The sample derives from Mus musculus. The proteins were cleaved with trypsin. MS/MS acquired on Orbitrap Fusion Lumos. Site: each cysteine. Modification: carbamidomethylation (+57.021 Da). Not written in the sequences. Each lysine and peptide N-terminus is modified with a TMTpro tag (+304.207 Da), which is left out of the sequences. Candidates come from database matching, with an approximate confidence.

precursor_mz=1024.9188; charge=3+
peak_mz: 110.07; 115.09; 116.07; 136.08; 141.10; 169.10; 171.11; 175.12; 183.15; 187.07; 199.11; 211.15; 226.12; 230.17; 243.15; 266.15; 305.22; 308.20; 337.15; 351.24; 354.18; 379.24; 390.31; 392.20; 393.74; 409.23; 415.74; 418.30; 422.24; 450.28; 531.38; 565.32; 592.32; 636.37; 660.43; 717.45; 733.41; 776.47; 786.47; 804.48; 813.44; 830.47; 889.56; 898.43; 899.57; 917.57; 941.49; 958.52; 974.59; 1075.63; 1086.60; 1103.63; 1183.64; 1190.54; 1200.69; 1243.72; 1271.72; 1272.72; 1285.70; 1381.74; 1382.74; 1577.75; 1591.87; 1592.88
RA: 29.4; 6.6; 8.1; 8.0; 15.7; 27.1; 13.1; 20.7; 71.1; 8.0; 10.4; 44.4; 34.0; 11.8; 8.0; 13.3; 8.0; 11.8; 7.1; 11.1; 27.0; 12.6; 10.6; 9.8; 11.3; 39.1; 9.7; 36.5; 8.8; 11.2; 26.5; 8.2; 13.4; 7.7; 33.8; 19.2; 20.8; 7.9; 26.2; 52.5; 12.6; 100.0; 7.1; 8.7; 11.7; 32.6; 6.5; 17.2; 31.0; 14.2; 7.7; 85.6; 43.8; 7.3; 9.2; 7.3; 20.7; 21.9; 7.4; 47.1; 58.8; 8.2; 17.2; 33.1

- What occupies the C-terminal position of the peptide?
  R (arginine).

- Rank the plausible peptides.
  1) LLEGSLGEPAPLPLPTPQQPPAGVPHR [high, 99%]

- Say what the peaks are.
  175.12: y1, 409.23: y3, 565.32: y5, 636.37: y6, 733.41: y7, 830.47: y8, 415.74: y8 2+, 958.52: y9, 1183.64: y11, 592.32: y11 2+, 1381.74: y13, 1591.87: y15, 418.30: b1, 531.38: b2, 660.43: b3, 717.45: b4, 804.48: b5, 917.57: b6, 974.59: b7, 1103.63: b8, 1200.69: b9, 1271.72: b10, 392.20: y3-NH3, 813.44: y8-NH3, 941.49: y9-NH3, 786.47: b5-H2O, 390.31: a1, 1075.63: a8, 1243.72: a10, 141.10: internal PA-CO, 169.10: internal PA, 171.11: internal LG, 183.15: internal PL-CO, 187.07: internal EG, 199.11: internal PT, 211.15: internal PL, 226.12: internal PQ, 266.15: internal PAP, 308.20: internal PLP, 354.18: internal PQQ, 379.24: internal PAPL, 422.24: internal PPAGV, 110.07: imm. H, 305.22: cleaved tag, 1272.72: b10 iso1, 1382.74: y13 iso1

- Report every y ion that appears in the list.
  y1, y3, y5, y6, y7, y8, y9, y11, y13 and y15.